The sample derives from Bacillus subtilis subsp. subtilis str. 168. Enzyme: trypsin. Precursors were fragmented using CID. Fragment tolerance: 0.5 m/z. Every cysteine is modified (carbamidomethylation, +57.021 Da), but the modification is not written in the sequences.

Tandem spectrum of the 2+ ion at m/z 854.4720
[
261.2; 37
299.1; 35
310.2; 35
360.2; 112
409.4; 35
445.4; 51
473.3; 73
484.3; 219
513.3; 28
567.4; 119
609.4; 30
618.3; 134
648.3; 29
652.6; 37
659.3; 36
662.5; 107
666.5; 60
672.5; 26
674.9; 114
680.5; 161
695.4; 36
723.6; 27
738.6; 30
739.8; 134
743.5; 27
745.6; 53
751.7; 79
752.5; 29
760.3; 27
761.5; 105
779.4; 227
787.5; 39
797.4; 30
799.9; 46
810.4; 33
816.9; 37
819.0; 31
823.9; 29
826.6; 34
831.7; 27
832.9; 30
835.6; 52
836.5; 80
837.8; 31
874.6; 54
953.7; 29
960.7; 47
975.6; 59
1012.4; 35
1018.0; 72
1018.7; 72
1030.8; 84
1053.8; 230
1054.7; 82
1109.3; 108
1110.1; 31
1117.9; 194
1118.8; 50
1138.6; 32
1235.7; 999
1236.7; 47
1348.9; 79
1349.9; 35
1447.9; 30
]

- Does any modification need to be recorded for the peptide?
  No, there is none to report.

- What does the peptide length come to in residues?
  15 residues.

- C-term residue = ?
  It is arginine (R).

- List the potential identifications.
  #1 FIVLPYTSDDVVLAR (confidence 99%)

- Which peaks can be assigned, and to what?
  1235.7 = y11, 618.3 = y11++, 674.9 = y12++, 360.2 = b3, 1348.9 = y12, 473.3 = b4, 1018.7 = b9-H2O, 975.6 = y9, 874.6 = y8, 445.4 = a4, 1236.7 = y11 iso1, 787.5 = y7, 261.2 = b2, 1138.6 = y10, 1447.9 = y13, 672.5 = y6

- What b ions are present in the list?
  b2, b3 and b4.

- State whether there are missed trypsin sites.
  No missed sites.

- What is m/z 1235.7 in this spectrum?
  mz=1235.7; ion=y11; description=the last 11 residues (PYTSDDVVLAR), charge 1+